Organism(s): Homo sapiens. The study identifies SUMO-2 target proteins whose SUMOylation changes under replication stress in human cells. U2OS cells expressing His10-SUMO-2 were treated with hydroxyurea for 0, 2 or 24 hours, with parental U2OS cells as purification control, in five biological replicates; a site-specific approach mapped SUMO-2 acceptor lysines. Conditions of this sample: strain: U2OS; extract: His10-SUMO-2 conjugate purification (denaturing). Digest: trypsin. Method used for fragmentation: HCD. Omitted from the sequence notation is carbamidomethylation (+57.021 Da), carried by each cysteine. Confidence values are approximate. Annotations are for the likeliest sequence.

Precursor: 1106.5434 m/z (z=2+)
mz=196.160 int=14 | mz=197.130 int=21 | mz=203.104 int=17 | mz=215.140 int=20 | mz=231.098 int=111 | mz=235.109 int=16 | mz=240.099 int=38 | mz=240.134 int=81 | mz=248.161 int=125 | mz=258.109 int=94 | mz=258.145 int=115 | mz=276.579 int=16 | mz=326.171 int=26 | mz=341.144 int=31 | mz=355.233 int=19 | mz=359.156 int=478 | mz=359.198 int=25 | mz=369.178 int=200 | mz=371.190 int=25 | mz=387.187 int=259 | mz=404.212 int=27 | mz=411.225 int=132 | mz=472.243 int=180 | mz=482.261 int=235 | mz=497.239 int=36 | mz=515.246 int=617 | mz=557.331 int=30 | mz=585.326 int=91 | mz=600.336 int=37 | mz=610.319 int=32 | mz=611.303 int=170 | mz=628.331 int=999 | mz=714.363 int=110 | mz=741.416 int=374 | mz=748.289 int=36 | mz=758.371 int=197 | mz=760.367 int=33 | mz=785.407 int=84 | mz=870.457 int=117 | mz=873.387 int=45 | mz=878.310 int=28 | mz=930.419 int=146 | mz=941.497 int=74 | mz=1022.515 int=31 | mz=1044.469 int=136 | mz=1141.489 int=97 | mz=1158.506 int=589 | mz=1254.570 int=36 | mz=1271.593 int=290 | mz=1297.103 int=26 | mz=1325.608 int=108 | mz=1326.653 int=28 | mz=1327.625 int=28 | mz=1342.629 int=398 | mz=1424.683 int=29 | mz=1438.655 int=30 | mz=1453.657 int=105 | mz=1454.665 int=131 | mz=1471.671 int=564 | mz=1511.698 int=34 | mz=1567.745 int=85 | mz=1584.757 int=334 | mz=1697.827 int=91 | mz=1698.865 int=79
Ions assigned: 628.33 [b5]; 515.25 [b4]; 1158.51 [y10]; 1471.67 [y13]; 359.16 [internal TEQ]; 1342.63 [y12]; 741.42 [b6]; 1584.76 [y14]; 1271.59 [y11]; 387.19 [b3]; 482.26 [y4]; 369.18 [b3-H2O]; 758.37 [y6]; 472.24 [internal TEQL]; 611.30 [y5]; 930.42 [y8]; 1044.47 [y9]; 411.23 [y3]; 1454.67 [y13-H2O iso1]; 248.16 [y2]; 870.46 [b7]; 258.15 [b2]; 231.10 [internal TE]; 1325.61 [y12-NH3]; 1453.66 [y13-H2O]; 1141.49 [y10-NH3]; 258.11 [internal EQ]; 1697.83 [y15]; 240.13 [b2-H2O]; 941.50 [b8]; 240.10 [internal EQ-H2O]; 600.34 [a5]; 497.24 [b4-H2O]; 1254.57 [y11-NH3]; 610.32 [b5-H2O]; 341.14 [internal TEQ-H2O]; 371.19 [internal EQL]; 355.23 [internal QLI]; 203.10 [internal TE-CO]; 235.11 [internal AY]
Assignment: [Carbamyl]-ITEQLIEAINNGDFEAYTK, probability 99%
Chemical formula: C97H150N24O35
Theoretical neutral mass: 2211.0695 Da
Precursor error: +1.2 ppm
Matched intensity: 89%
Protein match: Calcium/calmodulin-dependent protein kinase type II subunit gamma (CAMK2G, Q13555)
Protein's organism: Homo sapiens
Measured neutral mass: 2211.072 Da
Residues the ladder does not order: I1-T2, G12-D13, T18-K19